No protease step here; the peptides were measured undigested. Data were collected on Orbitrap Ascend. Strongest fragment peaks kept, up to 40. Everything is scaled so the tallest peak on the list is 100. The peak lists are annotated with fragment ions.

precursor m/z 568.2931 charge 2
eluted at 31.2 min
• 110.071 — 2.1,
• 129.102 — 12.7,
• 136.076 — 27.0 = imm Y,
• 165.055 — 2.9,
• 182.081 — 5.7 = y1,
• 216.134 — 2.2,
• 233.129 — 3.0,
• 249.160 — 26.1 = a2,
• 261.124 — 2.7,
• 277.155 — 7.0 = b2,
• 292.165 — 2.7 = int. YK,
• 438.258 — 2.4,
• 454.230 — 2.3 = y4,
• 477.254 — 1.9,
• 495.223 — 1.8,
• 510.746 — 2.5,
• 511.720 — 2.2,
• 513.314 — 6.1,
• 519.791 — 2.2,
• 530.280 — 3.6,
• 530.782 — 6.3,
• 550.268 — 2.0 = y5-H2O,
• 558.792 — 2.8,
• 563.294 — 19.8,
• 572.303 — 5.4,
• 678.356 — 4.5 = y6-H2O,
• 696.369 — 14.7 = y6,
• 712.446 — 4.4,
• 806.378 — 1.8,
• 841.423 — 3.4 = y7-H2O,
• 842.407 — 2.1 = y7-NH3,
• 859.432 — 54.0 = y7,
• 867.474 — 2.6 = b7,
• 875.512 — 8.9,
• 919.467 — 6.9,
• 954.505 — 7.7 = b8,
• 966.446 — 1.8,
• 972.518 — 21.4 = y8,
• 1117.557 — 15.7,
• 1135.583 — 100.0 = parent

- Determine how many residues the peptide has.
  It contains 9 residues.

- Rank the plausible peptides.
  YLYKNKGSY (0.99)